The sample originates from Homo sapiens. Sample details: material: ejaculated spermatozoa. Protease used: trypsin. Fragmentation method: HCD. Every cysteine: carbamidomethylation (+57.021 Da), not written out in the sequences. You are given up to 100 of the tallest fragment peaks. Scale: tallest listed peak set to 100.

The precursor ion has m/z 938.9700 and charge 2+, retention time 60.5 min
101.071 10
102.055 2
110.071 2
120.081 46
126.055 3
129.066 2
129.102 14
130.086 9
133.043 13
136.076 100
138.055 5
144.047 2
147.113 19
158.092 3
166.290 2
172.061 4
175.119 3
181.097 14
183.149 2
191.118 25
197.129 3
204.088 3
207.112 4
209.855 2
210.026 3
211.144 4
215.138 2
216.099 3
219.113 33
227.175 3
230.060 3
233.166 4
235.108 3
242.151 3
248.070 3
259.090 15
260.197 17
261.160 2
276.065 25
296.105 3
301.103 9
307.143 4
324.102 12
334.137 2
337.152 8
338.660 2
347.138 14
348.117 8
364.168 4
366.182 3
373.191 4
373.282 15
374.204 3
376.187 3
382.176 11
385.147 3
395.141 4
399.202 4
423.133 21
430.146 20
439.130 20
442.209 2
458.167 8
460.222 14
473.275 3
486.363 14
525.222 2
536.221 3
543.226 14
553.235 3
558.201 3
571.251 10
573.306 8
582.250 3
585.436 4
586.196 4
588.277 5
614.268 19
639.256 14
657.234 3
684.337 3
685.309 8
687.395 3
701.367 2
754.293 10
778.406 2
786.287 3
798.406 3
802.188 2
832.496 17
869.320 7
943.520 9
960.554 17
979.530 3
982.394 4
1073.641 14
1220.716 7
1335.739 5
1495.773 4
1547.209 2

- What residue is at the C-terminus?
  Lysine, K.

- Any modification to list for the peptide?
  No, none.

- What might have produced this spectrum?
  FAYCDFIQSCVLLLK, 0.99

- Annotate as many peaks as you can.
  101.071 is Q immonium; 120.081 is F immonium; 129.102 is y1-18; 130.086 is y1-17; 133.043 is C(cam) immonium; 136.076 is Y immonium; 147.113 is y1; 191.118 is a2; 207.112 is internal-AY-28; 216.099 is internal-QS; 219.113 is b2; 227.175 is internal-LL; 230.060 is internal-SC-18; 233.166 is internal-FI-28; 235.108 is internal-AY; 242.151 is internal-IQ; 248.070 is internal-SC; 260.197 is y2; 261.160 is internal-FI; 276.065 is internal-CD; 296.105 is internal-YC-28; 324.102 is internal-YC; 347.138 is internal-SCV; 364.168 is b3-18; 373.191 is internal-CVL; 373.282 is y3; 376.187 is internal-DFI; 382.176 is b3; 395.141 is internal-AYC; 423.133 is internal-CDF; 439.130 is internal-YCD; 460.222 is internal-SCVL; 486.363 is y4; 536.221 is internal-CDFI; 585.436 is y5; 586.196 is internal-YCDF; 657.234 is b5; 786.287 is b6-18; 832.496 is y7; 943.520 is y8-17; 960.554 is y8; 1073.641 is y9; 1220.716 is y10; 1335.739 is y11; 1495.773 is y12

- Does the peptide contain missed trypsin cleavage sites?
  Missed cleavages: none.

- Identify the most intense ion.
  The peak at m/z 136.076 is the ion Y immonium, which here means the immonium ion of tyrosine.

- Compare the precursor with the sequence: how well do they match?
  The calculated m/z is 938.9704, so the error is -0.5 ppm.